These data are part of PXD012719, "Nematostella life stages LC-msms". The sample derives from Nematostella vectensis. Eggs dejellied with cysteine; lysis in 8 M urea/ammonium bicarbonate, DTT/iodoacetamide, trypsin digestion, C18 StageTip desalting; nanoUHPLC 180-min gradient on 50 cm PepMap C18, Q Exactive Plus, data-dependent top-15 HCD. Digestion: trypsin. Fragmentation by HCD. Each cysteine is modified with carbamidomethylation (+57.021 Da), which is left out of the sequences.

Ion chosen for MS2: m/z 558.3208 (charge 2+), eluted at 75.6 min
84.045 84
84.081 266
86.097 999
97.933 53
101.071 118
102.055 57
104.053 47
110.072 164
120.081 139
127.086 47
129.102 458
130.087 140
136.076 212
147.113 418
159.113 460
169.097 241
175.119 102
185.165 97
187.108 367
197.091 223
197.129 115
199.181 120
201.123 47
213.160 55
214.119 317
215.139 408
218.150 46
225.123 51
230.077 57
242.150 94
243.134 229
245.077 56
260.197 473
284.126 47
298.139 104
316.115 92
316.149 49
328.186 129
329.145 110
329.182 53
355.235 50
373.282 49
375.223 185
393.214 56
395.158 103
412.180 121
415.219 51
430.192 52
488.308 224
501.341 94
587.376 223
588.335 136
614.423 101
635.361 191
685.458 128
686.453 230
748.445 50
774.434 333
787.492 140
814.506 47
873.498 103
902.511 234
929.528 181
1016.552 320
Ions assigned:
147.113	y_1
260.197	y_2
375.223	y_3
488.308	y_4
587.376	y_5
686.453	y_6
787.492	y_7
902.511	y_8
1016.552	y_9
214.119	b_2
329.145	b_3
430.192	b_4
129.102	y_1-H2O
130.087	y_1-NH3
197.091	b_2-NH3
412.180	b_4-H2O
185.165	internal VI-CO
201.123	internal TV
213.160	internal VI
230.077	internal ND
298.139	internal DTV-H2O
316.149	internal DTV
328.186	internal VID
415.219	internal DTVV
84.081	imm K-NH3
86.097	imm L/I
Candidates: {"VNDTVVIDIK": "99%"}
Error: +3.3 ppm; Cleavages seen: 9 of 9; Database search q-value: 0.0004; Source protein: 40S ribosomal protein S4 (NEMVEDRAFT_v1g173646, A7SRV8); Observed mass: 1114.627 Da